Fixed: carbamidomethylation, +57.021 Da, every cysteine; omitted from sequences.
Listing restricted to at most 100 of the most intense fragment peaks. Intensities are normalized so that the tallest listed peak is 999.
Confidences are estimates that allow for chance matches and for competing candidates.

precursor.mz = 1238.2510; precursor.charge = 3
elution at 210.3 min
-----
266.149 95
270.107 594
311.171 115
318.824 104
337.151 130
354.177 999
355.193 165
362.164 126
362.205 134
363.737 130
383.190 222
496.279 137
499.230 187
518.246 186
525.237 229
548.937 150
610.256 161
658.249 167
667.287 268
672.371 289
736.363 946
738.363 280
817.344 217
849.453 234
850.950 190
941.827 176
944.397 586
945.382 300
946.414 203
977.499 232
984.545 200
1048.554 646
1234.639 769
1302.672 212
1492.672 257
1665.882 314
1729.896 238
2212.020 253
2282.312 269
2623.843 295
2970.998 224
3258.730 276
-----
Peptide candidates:
- CLPQQGNYEFASTLVCDPDGLLSVAQINM(ox)LNTK	probable, 90%
PTMs: oxidation on M29
Precursor error: -7.3 ppm
Matched intensity: 56%
Protein match: TPM domain-containing protein (G4VT07)
Protein positions: 44-76
Species: Schistosoma mansoni
Observed mass: 3711.731 Da
Assignments: int PDG at 270.107; int PQQ at 354.177; y3 at 362.205; int PDGL at 383.190; b4 at 499.230; int PQQGN at 525.237; b5-NH3 at 610.256; b6-NH3 at 667.287; y6 at 736.363; y7 at 849.453; b8-NH3 at 944.397; y8 at 977.499; y9-CH4SO at 984.545; y9 at 1048.554; y11 at 1234.639; y16 at 1729.896

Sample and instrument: Sample source (organism): Schistosoma mansoni. Digest: trypsin.